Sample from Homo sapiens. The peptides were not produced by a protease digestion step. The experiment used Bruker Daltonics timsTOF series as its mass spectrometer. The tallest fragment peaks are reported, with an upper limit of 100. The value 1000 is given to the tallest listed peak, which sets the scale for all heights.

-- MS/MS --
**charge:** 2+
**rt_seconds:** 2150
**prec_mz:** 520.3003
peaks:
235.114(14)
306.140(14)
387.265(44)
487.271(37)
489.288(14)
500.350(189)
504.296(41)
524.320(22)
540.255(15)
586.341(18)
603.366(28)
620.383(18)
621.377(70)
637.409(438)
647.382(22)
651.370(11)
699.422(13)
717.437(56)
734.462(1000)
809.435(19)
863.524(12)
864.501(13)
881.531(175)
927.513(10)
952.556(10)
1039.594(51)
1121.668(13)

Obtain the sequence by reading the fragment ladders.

Neutral precursor mass: 1038.586 Da, from m/z 520.3003 at charge 2+.

y series from the C-terminal end, starting value H2O + H+ (19.018):
y(n) 387.265: +368.247 = a stretch of undetermined residues
y(n) 500.350: +113.085 = L/I
y(n) 637.409: +137.059 = H
y(n) 734.462: +97.053 = P
y(n) 881.531: +147.069 = F
y(n) 952.556: +71.025 = A
Difference between MH+ and the last y ion: 87.04 = S

b series | from N-terminus | start H+ (1.007):
b(n) 306.140: +305.133 = a stretch of undetermined residues
b(n) 540.255: +234.115 = a mass that would fit A + Y, or F + S, or H + P
b(n) 809.435: +269.180 = a mass that would fit L/I + R
From the last b ion up to MH+ less water: 212.15 = a mass that would fit L/I + V

Given the precursor mass, the b ion at 809.435 and the y ion at 387.265 break bonds that are 156.10 apart: R

What the steps support is SAFPHLR<gap 212.15>; they leave the rest open. L is written for L/I.

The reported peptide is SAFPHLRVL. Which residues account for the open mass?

212.15 Da is VL, whose residues add up to 212.152.
Total: 1038.597 Da calculated, 1038.586 Da from the precursor.

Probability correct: 99%
Ions assigned:
- y3, 387.265
- y4, 500.350
- y5, 637.409
- y6, 734.462
- y7, 881.531
- y8, 952.556
- b3, 306.140
- b5, 540.255
- b7, 809.435
- y5-NH3, 620.383
- y6-NH3, 717.437
- y7-NH3, 864.501
- precursor, 1039.594
- internal-PH, 235.114
- internal-PHLR, 504.296
- internal-PHLRV, 603.366